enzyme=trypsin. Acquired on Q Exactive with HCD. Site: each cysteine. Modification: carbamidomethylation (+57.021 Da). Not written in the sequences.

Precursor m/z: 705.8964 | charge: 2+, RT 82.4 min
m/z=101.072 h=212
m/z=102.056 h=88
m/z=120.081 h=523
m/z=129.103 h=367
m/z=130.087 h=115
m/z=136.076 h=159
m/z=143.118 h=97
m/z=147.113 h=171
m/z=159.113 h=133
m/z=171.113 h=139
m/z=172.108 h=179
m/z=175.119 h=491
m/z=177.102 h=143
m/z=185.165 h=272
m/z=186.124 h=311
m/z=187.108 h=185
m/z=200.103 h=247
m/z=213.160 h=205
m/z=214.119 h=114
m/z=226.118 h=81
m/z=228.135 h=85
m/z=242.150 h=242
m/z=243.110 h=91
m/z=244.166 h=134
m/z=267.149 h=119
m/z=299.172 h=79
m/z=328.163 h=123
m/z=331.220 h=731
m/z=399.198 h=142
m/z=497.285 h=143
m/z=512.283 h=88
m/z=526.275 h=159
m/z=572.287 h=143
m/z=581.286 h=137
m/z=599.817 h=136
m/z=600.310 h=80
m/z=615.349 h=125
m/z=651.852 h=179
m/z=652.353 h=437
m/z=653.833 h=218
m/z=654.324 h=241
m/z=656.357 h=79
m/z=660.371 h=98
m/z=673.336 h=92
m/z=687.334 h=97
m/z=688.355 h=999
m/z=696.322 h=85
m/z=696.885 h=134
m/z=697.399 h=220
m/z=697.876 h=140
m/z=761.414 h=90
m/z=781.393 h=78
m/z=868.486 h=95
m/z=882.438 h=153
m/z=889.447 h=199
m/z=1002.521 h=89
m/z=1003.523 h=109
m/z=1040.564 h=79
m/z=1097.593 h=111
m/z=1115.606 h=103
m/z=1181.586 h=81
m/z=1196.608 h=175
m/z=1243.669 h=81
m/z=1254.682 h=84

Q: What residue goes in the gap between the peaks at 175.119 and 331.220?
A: Delta = 156.101; match: arginine (R) (residue mass 156.101).

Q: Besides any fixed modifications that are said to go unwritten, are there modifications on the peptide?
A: No, none.

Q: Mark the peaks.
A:
175.119,y1
331.220,y2
1040.564,y9
599.817,y11++
656.357,y12++
213.160,b2
868.486,b9
526.275,y4-NH3
654.324,y5-NH3
1181.586,y11-NH3
185.165,a2
696.885,precursor-H2O++
299.172,int ANL
101.072,imm. Q

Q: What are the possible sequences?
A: VLASAANLQPDRR
ID confidence: high

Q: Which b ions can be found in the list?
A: b2 and b9.